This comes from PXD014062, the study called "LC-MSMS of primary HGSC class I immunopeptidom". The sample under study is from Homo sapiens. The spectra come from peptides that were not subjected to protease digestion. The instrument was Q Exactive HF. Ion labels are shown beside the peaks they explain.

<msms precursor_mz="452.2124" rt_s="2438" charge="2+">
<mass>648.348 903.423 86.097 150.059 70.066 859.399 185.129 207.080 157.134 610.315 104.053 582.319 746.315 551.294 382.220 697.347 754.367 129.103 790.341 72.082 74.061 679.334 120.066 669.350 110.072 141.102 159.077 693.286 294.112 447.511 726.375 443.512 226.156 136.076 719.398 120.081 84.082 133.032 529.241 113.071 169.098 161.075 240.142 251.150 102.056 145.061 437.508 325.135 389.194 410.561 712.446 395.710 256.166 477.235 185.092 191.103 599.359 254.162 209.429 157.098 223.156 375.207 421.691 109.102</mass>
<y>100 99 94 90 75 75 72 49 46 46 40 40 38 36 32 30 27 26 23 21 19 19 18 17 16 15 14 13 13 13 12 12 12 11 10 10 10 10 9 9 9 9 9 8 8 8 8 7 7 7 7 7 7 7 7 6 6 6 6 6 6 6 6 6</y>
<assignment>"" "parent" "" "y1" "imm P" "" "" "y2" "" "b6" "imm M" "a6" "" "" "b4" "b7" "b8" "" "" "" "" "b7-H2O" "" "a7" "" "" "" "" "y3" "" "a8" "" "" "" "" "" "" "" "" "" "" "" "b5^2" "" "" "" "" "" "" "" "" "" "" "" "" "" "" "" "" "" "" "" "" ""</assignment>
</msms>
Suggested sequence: RAPGPMSGM
Confidence in the match: almost certain, 99%
Modifications: none
Formula: C36H62N12O11S2
Precursor error: +0.0 ppm
Backbone bonds with an ion: 5 of 8
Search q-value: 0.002
Species: Homo sapiens
Stretches of unproven order: R1-G4